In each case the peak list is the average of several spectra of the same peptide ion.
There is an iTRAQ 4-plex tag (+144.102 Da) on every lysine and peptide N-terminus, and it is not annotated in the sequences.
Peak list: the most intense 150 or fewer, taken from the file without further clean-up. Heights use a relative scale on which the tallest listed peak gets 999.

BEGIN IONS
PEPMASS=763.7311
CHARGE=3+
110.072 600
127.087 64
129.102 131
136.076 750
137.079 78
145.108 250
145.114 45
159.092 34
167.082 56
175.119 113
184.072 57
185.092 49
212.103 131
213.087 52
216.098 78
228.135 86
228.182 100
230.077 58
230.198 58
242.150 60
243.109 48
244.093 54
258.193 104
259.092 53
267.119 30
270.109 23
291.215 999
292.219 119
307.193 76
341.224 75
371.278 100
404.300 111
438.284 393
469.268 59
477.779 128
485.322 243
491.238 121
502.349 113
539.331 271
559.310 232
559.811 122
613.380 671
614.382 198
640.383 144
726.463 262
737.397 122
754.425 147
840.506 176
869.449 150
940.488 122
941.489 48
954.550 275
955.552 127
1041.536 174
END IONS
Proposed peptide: LLNQINNYMTADNTTFK
Reliability: 0.99
Monoisotopic mass: 2288.1715 Da; Intensity explained: 71%; Bond coverage: 15 of 16
Marked peaks:
Y immonium: 136.076
Y immonium iso1: 137.079
whole tag: 145.108
int(NT): 216.098
int(LN): 228.135
int(DN): 230.077
a1: 230.198
int(QI): 242.150
int(NQ): 243.109
b1: 258.193
y1: 291.215
y1 iso1: 292.219
b2: 371.278
y2: 438.284
b3: 485.322
y3: 539.331
b4: 613.380
b4 iso1: 614.382
y4: 640.383
b5: 726.463
y5-17: 737.397
y5: 754.425
b6: 840.506
y6: 869.449
y7: 940.488
y7 iso1: 941.489
b7: 954.550
b7 iso1: 955.552
y8: 1041.536

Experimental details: The sample was taken from Plasmodium falciparum. Fragmentation technique: HCD.